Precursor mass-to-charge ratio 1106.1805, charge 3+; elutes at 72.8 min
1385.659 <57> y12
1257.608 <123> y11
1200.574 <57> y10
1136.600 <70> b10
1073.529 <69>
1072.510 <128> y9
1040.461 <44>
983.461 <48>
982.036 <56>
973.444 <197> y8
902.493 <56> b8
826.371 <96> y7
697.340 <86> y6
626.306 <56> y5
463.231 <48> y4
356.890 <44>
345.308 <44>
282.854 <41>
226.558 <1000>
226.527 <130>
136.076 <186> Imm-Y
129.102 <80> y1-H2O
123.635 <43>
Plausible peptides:
- YLEKPVATYAMYGDGASNQGQVFEAYNMAK | 0.90
PTMs: none; Formula: C148H218N36O47S2; Calculated mass: 3315.5217 Da; Bonds covered: 11 of 29; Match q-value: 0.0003; Residues the ladder does not order: Y1-T8, Y9-A10, M11-N18, N27-K30

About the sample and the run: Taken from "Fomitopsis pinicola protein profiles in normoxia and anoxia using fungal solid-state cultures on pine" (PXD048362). Biological source: Fomitopsis pinicola. Digested with trypsin. The data come from Orbitrap Exploris 480.